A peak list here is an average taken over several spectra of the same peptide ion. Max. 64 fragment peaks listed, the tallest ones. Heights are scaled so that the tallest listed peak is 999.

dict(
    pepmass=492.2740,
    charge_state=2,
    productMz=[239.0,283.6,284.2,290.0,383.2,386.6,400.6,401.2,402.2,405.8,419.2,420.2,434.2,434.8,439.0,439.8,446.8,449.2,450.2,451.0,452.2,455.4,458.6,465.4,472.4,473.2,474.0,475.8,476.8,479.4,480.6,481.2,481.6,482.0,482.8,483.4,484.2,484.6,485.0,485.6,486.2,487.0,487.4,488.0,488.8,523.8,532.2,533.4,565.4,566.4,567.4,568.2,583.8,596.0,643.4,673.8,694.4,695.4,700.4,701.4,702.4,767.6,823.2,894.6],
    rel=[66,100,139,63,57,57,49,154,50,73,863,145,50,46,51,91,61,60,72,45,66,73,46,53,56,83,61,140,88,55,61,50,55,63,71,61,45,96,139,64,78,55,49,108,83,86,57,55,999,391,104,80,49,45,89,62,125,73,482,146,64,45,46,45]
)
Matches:
* GLLPALEEAA (confidence 99%)
Share of listed intensity explained: 51% | Order not shown by the fragments: G1-L3, P4-A5, E8-A9
Identified fragments: 419.2 [y4], 532.2 [y5], 700.4 [y7], 284.2 [b3], 565.4 [b6], 694.4 [b7], 894.6 [b9], 401.2 [y4-18], 434.2 [b5-18], 420.2 [y4+i], 566.4 [b6+i], 695.4 [b7+i], 701.4 [y7+i]

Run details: Sample origin: Danio rerio. The method of fragmentation was CID. Expect fragment mass errors of up to 0.5 m/z.